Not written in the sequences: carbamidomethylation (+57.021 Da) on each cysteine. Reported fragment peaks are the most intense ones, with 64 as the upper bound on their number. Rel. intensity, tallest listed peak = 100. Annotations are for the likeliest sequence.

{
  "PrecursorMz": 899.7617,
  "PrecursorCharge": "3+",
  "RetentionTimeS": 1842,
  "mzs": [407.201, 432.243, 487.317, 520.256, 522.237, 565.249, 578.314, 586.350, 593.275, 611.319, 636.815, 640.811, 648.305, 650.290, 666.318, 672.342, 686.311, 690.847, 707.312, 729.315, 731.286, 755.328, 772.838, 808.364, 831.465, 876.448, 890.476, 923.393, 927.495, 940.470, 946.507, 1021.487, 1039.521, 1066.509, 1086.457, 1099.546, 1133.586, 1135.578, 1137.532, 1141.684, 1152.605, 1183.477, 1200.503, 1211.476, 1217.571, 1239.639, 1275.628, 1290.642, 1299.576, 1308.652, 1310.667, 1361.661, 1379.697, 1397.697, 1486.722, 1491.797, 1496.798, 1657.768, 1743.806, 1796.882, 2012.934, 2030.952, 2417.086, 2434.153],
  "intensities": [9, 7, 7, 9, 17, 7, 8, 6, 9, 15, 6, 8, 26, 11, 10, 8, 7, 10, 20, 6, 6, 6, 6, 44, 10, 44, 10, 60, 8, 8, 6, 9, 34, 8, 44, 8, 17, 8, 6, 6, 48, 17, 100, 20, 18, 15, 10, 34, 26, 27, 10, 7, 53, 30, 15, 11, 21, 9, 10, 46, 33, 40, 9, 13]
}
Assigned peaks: nothing assigned
Possible sequences: no confident match

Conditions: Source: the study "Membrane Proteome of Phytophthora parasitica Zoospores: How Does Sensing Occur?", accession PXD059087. The sample comes from Phytophthora nicotianae. Sample conditions: material: zoospore flagella membrane fraction; time: zoospore stage; medium: V8 liquid medium, then 2% water agar for 7 days, zoospores released in water; extract: membrane-enriched (Mem-PER), SDS-PAGE gel band in-gel tryptic digest. Proteolytic enzyme: trypsin. These spectra were measured on timsTOF Pro.